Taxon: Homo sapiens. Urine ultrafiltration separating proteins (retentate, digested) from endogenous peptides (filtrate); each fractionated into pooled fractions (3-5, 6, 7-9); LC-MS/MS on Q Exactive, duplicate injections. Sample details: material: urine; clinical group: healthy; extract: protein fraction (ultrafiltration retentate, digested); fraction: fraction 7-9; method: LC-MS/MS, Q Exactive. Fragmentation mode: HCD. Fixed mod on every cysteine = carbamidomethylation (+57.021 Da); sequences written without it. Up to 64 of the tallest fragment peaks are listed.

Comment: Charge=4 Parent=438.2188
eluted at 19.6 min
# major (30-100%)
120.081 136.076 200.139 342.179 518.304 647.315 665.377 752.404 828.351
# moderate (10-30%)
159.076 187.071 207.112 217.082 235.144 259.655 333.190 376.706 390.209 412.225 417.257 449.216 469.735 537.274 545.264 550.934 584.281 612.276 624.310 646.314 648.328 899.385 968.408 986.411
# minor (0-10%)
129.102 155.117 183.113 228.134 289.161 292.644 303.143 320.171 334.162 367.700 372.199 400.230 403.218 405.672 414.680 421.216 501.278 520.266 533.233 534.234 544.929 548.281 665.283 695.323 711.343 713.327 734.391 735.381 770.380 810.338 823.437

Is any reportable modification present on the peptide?
No modifications to list.

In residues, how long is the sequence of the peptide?
14 amino acid residues.

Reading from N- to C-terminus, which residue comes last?
Lysine, K.

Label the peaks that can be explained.
120.081 Imm-F, 129.102 y1-H2O+, 136.076 Imm-Y, 159.076 AS internal, 187.071 DA internal, 217.082 TD internal, 235.144 a2+, 259.655 y4++, 320.171 YR internal, 333.190 y5++, 367.700 y6-H2O++, 372.199 TNR internal, 376.706 y6++, 400.230 y3-NH3+, 403.218 y7-H2O++, 412.225 y7++, 417.257 y3+, 449.216 YRE internal, 469.735 y8++, 501.278 y4-NH3+, 518.304 y4+, 520.266 y9++, 548.281 b4+, 550.934 y13+++, 612.276 YREY internal, 665.377 y5+, 711.343 b5+, 734.391 y6-H2O+, 735.381 y6-NH3+, 752.404 y6+, 823.437 y7+

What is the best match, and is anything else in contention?
VYREYTDASFTNRK, secure

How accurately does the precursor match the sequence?
The expected m/z is 438.2193, making the error -1.2 ppm.

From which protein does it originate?
Ceruloplasmin (CP, P00450), residues 424 to 437.

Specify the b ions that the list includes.
b4 and b5.